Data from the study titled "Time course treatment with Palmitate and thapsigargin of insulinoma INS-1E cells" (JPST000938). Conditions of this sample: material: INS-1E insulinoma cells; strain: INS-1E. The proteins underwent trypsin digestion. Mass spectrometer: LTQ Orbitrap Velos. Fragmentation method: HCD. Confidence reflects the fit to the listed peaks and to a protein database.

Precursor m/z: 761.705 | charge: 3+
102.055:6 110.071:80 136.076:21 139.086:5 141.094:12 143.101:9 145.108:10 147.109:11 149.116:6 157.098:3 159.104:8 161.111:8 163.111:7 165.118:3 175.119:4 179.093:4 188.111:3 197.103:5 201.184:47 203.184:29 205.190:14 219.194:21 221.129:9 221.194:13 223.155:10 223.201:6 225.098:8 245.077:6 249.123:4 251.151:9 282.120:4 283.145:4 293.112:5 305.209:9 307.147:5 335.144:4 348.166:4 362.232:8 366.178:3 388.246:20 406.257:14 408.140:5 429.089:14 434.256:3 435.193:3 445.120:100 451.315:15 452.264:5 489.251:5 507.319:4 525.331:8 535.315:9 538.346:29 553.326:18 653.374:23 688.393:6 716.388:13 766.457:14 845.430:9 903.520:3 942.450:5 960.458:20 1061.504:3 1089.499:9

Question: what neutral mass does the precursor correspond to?
Subtract 1.00728 from the m/z and multiply the result by 3: 2282.093 Da.

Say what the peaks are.
110.07  H immonium
538.35  y2
653.37  y3
136.08  Y immonium
960.46  b5
553.33  b2
451.32  y1
766.46  y4
406.26  b1
716.39  b3
845.43  b4
1089.50  b6
305.21  whole tag
535.32  b2-H2O
525.33  a2
688.39  a3
102.06  E immonium
452.26  y5²⁺
408.14  int YED
942.45  b5-H2O
282.12  int GSH
366.18  int HLD
1061.50  a6
903.52  y5

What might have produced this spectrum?
(itraq8)-TFYEDEM(ox)GSHLDSK(itraq8)
P(correct): 99%

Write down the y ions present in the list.
y1, y2, y3, y4 and y5.

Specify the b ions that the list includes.
b1, b2, b3, b4, b5 and b6.

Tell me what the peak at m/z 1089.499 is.
m/z 1089.499 is b6: the first 6 residues (TFYEDE), charge 1+.